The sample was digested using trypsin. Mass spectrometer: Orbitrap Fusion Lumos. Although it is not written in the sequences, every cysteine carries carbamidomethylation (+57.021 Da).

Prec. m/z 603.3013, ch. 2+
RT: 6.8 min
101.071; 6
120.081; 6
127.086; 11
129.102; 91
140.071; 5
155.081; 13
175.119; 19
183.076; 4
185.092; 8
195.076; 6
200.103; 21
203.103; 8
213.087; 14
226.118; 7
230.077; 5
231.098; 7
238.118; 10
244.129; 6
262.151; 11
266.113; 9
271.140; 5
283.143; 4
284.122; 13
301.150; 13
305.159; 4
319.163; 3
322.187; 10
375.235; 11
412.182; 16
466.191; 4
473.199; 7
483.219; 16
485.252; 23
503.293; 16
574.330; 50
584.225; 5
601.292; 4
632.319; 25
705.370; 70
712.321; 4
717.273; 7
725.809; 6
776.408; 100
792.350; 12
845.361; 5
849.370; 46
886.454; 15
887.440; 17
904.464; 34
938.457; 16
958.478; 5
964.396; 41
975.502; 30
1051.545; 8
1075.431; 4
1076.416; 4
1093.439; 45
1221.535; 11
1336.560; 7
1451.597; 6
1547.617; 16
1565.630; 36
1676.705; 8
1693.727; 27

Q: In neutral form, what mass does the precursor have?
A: The expression (m/z − 1.00728) × 2 evaluates to 1204.588 Da.

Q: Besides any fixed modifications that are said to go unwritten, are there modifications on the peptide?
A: No.

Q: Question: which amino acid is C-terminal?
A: Arginine [R].

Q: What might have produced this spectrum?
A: {"ETAQAMAQLSR": "high, 99%"}

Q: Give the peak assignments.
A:
y1 175.119
y2 262.151
y3 375.235
y4 503.293
y5 574.330
y6 705.370
y7 776.408
y8 904.464
y9 975.502
b2 231.098
y8-18 886.454
y8-17 887.440
y9-17 958.478
b2-18 213.087
b3-18 284.122
b4-18 412.182
b5-18 483.219
a2 203.103
internal AQ 200.103
internal AQA 271.140
internal TAQ 301.150
imm. Q 101.071